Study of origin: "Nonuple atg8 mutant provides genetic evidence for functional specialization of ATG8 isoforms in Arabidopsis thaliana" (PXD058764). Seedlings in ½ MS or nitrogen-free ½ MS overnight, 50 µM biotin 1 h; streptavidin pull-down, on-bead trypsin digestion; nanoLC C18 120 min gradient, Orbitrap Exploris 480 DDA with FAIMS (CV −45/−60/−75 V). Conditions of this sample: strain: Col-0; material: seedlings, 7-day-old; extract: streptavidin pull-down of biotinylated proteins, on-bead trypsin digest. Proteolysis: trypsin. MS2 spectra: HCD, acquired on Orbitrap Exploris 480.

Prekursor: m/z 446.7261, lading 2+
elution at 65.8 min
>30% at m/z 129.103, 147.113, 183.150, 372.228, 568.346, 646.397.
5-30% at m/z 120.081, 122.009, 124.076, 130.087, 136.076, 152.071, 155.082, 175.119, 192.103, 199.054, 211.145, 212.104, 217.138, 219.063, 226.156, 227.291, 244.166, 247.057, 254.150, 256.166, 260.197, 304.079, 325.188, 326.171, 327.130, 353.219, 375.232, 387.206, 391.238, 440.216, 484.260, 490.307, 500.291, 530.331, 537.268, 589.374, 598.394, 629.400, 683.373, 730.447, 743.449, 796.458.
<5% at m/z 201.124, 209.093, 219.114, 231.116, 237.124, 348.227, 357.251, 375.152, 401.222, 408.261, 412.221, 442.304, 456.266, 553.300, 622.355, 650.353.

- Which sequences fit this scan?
  C[+45.9877]PGVVMLK
Chance of being right: 0.99

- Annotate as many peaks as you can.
  y7^2+: 372.23
y6: 646.40
y1: 147.11
y1-H2O: 129.10
a2: 219.06
y2: 260.20
y4: 490.31
y1-NH3: 130.09
y3: 391.24
a1: 122.01
internal GVV: 256.17
internal PGVV: 353.22
y7: 743.45
internal PGVVM: 484.26
y5: 589.37
internal PGV: 254.15
internal GVVM: 387.21
b3: 304.08
b2: 247.06

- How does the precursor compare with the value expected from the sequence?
  m/z calculated: 446.7263. Resulting error: -0.4 ppm.

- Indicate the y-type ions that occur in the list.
  y1, y2, y3, y4, y5, y6 and y7.